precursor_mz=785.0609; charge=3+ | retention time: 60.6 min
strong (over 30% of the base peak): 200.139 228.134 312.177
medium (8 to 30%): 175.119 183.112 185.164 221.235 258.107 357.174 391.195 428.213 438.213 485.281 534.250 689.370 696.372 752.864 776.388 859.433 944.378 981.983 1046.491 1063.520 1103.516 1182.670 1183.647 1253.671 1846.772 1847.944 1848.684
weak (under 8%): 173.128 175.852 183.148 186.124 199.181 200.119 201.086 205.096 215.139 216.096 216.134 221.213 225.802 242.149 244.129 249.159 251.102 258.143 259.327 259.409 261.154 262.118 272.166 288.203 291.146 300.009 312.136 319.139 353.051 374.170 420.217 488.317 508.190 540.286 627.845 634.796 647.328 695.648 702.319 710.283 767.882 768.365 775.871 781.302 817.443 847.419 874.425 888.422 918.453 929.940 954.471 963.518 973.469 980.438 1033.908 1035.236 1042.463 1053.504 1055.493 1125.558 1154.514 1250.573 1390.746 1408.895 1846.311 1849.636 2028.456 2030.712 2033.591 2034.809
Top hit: NLYSQDNQHAPLLYGVLDHR (99%)
Modified residues: none | Elemental formula: C104H157N31O32 | Theoretical neutral mass: 2352.1611 Da | Precursor mass error: -0.1 ppm | Intensity explained: 42% | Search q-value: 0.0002 | Measured neutral mass: 2352.161 Da | Order not shown by the fragments: N1-L2, S4-Q8, G15-V16, L17-D18
Peak assignments:
  200.14 a(2)
  312.18 y(2)
  228.13 b(2)
  175.12 y(1)
  1182.67 y(10)
  981.98 y(17)²⁺
  1063.52 y(18)²⁺
  859.43 y(7)
  391.20 b(3)
  696.37 y(6)
  1253.67 y(11)
  540.29 y(4)
  973.47 y(17)-NH3²⁺
  205.10 y(3)-H2O²⁺
  374.17 b(3)-NH3
  929.94 y(16)-NH3²⁺
  1390.75 y(12)
  1250.57 b(11)-H2O
  634.80 b(11)²⁺

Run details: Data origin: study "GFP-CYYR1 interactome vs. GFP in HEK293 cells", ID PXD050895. Organism of origin: Homo sapiens. Sample conditions: strain: HEK293; material: cell lysate; extract: GFP-Trap affinity pull-down. Digestion protease: trypsin. Fragmentation by HCD; spectra measured on Q Exactive HF-X.